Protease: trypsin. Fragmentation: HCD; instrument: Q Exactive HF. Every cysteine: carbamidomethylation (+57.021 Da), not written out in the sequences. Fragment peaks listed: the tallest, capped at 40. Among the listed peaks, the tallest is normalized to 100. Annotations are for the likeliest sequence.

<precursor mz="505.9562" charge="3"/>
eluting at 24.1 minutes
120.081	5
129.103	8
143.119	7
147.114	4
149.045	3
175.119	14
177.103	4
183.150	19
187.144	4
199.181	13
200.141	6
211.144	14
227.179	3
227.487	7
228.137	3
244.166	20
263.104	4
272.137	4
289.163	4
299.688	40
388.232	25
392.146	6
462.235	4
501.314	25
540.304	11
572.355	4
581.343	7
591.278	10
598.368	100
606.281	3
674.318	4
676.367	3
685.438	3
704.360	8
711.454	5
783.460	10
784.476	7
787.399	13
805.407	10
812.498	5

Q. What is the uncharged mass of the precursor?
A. That works out to 1514.847 Da: (m/z − 1.00728) × 3.

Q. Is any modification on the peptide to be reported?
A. No modification to report.

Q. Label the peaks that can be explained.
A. F immonium 120.081, y1 175.119, int. LP-CO 183.150, b2 200.141, int. LP 211.144, int. FD 263.104, y2-NH3 272.137, y2 289.163, y5²⁺ 299.688, y3 388.232, int. FDE 392.146, b4 462.235, y4 501.314, y5-NH3 581.343, b5 591.278, y5 598.368, a6 676.367, b6 704.360, y6 711.454, b7-H2O 787.399, b7 805.407, y7 812.498

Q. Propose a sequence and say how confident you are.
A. AKFDEITLPLVNR
Confidence in the match: very high, 99%
Alternatives: none close